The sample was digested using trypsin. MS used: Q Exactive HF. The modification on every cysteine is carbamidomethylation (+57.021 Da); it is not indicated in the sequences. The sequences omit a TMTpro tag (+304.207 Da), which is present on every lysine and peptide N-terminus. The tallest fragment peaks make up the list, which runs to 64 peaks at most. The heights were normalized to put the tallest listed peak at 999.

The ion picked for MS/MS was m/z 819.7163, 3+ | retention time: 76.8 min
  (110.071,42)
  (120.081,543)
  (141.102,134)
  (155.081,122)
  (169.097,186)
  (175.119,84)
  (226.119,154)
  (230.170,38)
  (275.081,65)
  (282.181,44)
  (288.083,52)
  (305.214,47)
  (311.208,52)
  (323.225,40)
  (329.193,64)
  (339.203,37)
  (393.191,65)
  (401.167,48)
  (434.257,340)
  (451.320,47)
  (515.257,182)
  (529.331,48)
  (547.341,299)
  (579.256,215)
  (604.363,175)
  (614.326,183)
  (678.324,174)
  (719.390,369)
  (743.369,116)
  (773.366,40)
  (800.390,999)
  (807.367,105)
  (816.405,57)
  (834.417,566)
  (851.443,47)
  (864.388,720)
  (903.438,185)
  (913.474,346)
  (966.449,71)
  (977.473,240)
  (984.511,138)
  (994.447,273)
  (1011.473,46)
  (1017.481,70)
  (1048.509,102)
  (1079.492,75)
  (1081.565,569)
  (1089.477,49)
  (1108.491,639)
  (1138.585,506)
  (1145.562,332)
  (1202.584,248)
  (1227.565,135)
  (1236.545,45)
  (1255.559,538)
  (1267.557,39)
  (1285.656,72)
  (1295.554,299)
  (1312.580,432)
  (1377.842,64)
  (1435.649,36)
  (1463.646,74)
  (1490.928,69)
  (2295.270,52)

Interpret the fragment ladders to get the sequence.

The precursor, m/z 819.7163 with charge state 3+, has neutral mass 2456.127 Da.

Reading the y ions from the C-terminus, with water plus a proton (19.018) as the start:
y1 175.119: +156.101 = R
y3 393.191: +218.072 = a gap that could be A + M(+15.99), or M + S
y? 579.256: +186.065 = a gap that could be W, or A + D, or E + G
y? 678.324: +99.068 = V
y? 807.367: +129.043 = E
y? 864.388: +57.021 = G
y? 977.473: +113.085 = L/I
y? 1048.509: +71.036 = A
y? 1145.562: +97.053 = P
y? 1202.584: +57.022 = G
How far from the last y ion to MH+? 1254.55 = an unassigned stretch

From the N-terminus, the b series, with one proton (1.007) as its origin:
b1 434.257: +433.250 = E with the terminal +304.21
b2 547.341: +113.084 = L/I
b3 604.363: +57.022 = G
b4 719.390: +115.027 = D
b5 834.417: +115.027 = D
b6 994.447: +160.030 = C(+57.02)
b7 1108.491: +114.044 = N
b8 1255.559: +147.068 = F
b9 1312.580: +57.021 = G

From these steps alone: ELGDDCNFGPALGEV[186.065 Da][218.072 Da]R. Any L could be I.

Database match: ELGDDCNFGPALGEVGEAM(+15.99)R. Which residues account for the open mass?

Gap 186.065 -> GE (186.064)
Gap 218.072 -> AM(+15.99) (218.073)
Calculated mass 2456.127 Da; observed 2456.127 Da.

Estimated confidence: almost certain
Fragment ions: Imm-F 120.081, internal PA-28 141.102, internal GP 155.081, internal PA 169.097, y1 175.119, internal GPA 226.119, internal CN 275.081, internal PAL 282.181, internal GDD 288.083, cleaved tag 305.214, y3-64 329.193, internal GPAL 339.203, y3 393.191, internal LGDD 401.167, b1 434.257, y5-64 515.257, b2-18 529.331, b2 547.341, y5 579.256, b3 604.363, y6-64 614.326, y6 678.324, b4 719.390, y7-64 743.369, y8-64 800.390, y7 807.367, b5-18 816.405, b5 834.417, y8 864.388, y9-64 913.474, a6 966.449, y9 977.473, y10-64 984.511, b6 994.447, y10 1048.509, y11-64 1081.565, b7 1108.491, y12-64 1138.585, y11 1145.562, y12 1202.584, a8 1227.565, b8 1255.559, y13-64 1285.656, b9-17 1295.554, b9 1312.580, b11-17 1463.646